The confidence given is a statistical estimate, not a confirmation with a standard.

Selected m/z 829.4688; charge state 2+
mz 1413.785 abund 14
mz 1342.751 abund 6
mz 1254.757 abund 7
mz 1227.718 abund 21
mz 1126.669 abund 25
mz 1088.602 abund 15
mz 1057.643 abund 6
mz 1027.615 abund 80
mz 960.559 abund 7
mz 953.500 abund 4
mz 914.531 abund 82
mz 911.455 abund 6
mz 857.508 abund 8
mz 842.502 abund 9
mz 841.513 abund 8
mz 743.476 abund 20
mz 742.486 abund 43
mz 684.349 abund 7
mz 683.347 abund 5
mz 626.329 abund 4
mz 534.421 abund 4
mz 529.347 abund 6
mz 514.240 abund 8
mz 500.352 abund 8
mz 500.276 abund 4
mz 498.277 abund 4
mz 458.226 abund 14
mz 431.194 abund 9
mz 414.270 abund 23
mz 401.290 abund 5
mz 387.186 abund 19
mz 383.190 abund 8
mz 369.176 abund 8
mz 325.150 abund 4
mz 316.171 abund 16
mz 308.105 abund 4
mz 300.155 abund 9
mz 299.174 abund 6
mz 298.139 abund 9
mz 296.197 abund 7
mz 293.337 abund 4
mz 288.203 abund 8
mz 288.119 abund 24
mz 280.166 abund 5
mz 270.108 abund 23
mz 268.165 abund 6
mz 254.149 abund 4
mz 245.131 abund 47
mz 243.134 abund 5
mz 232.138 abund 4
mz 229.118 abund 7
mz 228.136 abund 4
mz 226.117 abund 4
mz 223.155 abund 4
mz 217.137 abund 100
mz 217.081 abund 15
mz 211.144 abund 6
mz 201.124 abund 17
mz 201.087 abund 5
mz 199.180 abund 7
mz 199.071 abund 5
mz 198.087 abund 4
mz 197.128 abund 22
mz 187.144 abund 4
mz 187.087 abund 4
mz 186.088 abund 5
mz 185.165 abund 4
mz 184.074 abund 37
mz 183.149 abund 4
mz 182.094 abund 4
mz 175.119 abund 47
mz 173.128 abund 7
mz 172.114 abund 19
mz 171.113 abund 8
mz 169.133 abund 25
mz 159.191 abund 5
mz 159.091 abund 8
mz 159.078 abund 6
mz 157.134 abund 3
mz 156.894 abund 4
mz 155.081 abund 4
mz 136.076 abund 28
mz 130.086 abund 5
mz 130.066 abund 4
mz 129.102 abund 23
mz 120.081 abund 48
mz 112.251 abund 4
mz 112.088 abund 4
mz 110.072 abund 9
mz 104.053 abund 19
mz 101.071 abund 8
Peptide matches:
- MLADTVLGDLEVLLR [90%]
Elemental formula: C73H128N18O23S
Precursor error: +6.6 ppm
Intensity explained: 56%
Backbone bonds with an ion: 12 of 14
Protein: Dynein heavy chain, cytoplasmic (ro-1, P45443)
Residues: 1829-1843
Taxon: Neurospora crassa
Neutral mass: 1656.923 Da
Order taken from the database: M1-L2, L10-E11
Matched peaks:
* 104.05 = imm(M)
* 112.09 = imm(R-NH3)
* 171.11 = int LG
* 173.13 = int TV-CO
* 175.12 = y_1
* 199.07 = int DT-H2O
* 201.12 = int TV
* 217.08 = int DT
* 217.14 = a_2
* 229.12 = int DL
* 243.13 = int LE
* 245.13 = b_2
* 270.11 = int ADT-H2O
* 288.12 = int ADT
* 288.20 = y_2
* 300.16 = int LAD
* 316.17 = b_3
* 387.19 = int ADTV
* 401.29 = y_3
* 431.19 = b_4
* 500.35 = y_4
* 514.24 = b_5-H2O
* 742.49 = y_6
* 857.51 = y_7
* 914.53 = y_8
* 1027.62 = y_9
* 1126.67 = y_10
* 1227.72 = y_11
* 1342.75 = y_12
* 1413.79 = y_13

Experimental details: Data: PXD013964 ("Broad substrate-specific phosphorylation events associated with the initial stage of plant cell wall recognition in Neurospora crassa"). Sample species: Neurospora crassa. Recorded for this sample: strain: FGSC 2489; genotype: wild type; medium: Vogel's salts, pre-grown on 2% sucrose; treatment: glucomannodextrins; dose: 2 mM; time: 2 minute. Digestion: trypsin. Instrument: Q Exactive.